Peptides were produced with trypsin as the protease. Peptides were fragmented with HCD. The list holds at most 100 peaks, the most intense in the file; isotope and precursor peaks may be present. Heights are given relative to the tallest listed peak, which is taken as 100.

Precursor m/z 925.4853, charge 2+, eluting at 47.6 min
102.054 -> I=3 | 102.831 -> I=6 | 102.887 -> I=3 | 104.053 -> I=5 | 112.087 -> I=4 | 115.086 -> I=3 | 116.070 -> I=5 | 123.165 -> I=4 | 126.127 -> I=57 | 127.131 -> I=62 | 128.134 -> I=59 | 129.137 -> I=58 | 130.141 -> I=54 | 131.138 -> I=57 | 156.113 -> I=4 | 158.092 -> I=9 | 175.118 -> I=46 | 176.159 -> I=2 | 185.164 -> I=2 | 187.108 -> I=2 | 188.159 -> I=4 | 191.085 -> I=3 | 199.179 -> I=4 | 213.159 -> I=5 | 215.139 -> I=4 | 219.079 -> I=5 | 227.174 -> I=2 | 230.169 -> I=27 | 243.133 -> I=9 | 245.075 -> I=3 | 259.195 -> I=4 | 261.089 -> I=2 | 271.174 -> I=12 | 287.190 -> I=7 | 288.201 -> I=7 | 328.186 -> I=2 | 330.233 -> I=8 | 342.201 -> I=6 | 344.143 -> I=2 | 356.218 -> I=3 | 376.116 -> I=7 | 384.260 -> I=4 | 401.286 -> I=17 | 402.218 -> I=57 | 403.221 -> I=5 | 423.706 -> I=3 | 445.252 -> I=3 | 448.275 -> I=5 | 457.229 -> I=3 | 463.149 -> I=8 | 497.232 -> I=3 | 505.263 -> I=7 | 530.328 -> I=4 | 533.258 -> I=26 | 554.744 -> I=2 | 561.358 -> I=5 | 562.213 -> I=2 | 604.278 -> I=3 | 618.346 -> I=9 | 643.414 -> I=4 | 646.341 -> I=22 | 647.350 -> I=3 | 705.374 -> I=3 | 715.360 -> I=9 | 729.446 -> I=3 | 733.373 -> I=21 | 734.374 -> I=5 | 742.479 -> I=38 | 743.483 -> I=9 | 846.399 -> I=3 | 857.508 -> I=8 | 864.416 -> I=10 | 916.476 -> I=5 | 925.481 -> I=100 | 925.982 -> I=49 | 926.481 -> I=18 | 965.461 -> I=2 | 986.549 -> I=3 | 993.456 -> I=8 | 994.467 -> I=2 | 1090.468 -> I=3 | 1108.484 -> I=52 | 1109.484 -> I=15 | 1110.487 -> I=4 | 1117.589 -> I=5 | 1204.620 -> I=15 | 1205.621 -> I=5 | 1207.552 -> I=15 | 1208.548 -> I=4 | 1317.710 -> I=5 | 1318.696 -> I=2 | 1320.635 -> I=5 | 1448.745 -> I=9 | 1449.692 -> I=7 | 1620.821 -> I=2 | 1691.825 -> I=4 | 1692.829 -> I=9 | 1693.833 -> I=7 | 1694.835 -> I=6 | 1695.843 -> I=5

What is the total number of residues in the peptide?
Number of residues: 14.

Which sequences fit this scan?
(+229.16)-GDMLSMEDVLEILR
Assignment confidence: 99%

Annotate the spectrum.
175.118	y1
288.201	y2
401.286	y3
530.328	y4
643.414	y5
742.479	y6
857.508	y7
986.549	y8
1117.589	y9
1204.620	y10
1317.710	y11
1448.745	y12
287.190	b1
402.218	b2
533.258	b3
646.341	b4
733.373	b5
864.416	b6
993.456	b7
1108.484	b8
1207.552	b9
1320.635	b10
158.092	y1-NH3
271.174	y2-NH3
384.260	y3-NH3
715.360	b5-H2O
846.399	b6-H2O
1090.468	b8-H2O
259.195	a1
505.263	a3
618.346	a4
705.374	a5
965.461	a7
916.476	parent-H2O 2+
925.481	parent 2+
185.164	int VL-CO
191.085	int SM-CO
199.179	int IL-CO
213.159	int VL
215.139	int LE-CO
219.079	int SM
227.174	int IL
243.133	int LE
245.075	int ED
261.089	int ME
328.186	int DVL
342.201	int VLE
344.143	int EDV
356.218	int LEI
376.116	int MED
457.229	int EDVL
463.149	int SMED
102.054	imm E
104.053	imm M
112.087	imm R-NH3
230.169	cleaved tag
126.127	tag reporter
127.131	tag reporter
128.134	tag reporter
129.137	tag reporter
130.141	tag reporter
131.138	tag reporter
403.221	b2 13C
647.350	b4 13C
734.374	b5 13C
743.483	y6 13C
925.982	parent 2+ 13C
926.481	parent 2+ 13C2
994.467	b7 13C
1109.484	b8 13C
1110.487	b8 13C2
1205.621	y10 13C
1208.548	b9 13C